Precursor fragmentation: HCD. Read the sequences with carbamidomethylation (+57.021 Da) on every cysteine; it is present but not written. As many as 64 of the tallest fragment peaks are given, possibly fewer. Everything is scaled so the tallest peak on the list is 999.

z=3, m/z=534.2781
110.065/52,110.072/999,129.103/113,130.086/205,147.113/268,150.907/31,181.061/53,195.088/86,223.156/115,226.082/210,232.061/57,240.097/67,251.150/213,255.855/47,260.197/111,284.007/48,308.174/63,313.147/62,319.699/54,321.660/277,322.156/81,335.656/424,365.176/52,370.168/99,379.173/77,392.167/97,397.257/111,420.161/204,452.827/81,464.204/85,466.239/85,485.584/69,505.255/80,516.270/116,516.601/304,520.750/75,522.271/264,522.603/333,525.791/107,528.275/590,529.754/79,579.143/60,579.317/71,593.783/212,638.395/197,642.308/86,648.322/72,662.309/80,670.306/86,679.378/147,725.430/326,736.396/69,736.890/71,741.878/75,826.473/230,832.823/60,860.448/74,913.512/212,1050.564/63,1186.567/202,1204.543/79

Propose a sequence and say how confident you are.
ENGHIHSTSLQHIK [99%]

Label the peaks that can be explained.
Imm-H = 110.072, y1-H2O = 129.103, y1-NH3 = 130.086, y1 = 147.113, int GH = 195.088, int HI-CO = 223.156, b2-H2O = 226.082, int HI = 251.150, y2 = 260.197, int GHI = 308.174, y5++ = 319.699, b6-H2O++ = 335.656, b7-H2O++ = 379.173, y3 = 397.257, b4-H2O = 420.161, int SLQH = 466.239, y9++ = 525.791, prec-H2O+++ = 528.275, b10-H2O++ = 529.754, b11-H2O++ = 593.783, y5 = 638.395, b12-H2O++ = 662.309, b6-H2O = 670.306, y12++ = 679.378, y6 = 725.430, y13++ = 736.396, y7 = 826.473, y8 = 913.512, y9 = 1050.564, b11-H2O = 1186.567

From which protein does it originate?
Transmembrane protein 236 (TMEM236, Q5W0B7), residues 160 to 173.

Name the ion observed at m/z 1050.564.
The peak at m/z 1050.564 is the ion y9, which here means the last 9 residues (HSTSLQHIK), charge 1+.